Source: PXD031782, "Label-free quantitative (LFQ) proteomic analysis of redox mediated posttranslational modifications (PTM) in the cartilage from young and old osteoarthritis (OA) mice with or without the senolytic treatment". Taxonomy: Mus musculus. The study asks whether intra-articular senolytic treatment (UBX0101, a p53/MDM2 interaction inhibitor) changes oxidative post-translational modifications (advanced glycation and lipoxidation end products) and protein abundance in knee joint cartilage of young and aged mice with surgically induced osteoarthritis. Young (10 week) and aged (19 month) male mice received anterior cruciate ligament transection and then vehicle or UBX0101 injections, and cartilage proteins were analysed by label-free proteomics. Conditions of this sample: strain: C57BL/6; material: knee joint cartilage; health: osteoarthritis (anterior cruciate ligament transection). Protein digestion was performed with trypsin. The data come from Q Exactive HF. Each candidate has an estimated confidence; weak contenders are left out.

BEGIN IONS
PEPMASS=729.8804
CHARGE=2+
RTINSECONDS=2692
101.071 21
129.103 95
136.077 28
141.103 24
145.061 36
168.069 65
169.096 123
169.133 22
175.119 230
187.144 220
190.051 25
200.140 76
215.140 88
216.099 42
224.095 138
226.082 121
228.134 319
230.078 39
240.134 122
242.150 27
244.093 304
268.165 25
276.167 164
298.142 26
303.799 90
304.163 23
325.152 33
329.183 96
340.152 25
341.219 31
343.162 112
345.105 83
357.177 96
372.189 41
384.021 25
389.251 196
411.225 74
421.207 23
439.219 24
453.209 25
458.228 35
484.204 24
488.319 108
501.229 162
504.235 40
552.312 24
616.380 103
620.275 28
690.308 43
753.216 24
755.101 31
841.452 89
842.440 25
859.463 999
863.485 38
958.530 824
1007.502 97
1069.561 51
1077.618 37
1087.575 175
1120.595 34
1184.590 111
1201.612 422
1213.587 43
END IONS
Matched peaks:
| m/z | ion |
|---|---|
| 101.071 | imm Q |
| 145.061 | b1+ |
| 175.119 | y1+ |
| 187.144 | internal LT-CO |
| 200.140 | internal IN-CO |
| 215.140 | internal LT |
| 216.099 | internal NE-CO |
| 226.082 | internal NE-H2O |
| 228.134 | internal IN |
| 240.134 | b2-H2O+ |
| 244.093 | internal NE |
| 276.167 | y2+ |
| 325.152 | internal NEV-H2O |
| 341.219 | internal QVL |
| 343.162 | internal NEV |
| 357.177 | internal INE |
| 372.189 | b3+ |
| 389.251 | y3+ |
| 484.204 | b4-NH3+ |
| 488.319 | y4+ |
| 501.229 | b4+ |
| 616.380 | y5+ |
| 841.452 | y7-H2O+ |
| 842.440 | y7-NH3+ |
| 859.463 | y7+ |
| 958.530 | y8+ |
| 1069.561 | y9-H2O+ |
| 1087.575 | y9+ |
| 1184.590 | y10-NH3+ |
| 1201.612 | y10+ |
Candidate sequences:
1. [Carbamyl]-TINEVENQVLTR - probable
Modifications: carbamylation on the N-terminus
Error: -0.8 ppm
Cleavages seen: 10 of 11
Taxon: Mus musculus
Measured neutral mass: 1457.746 Da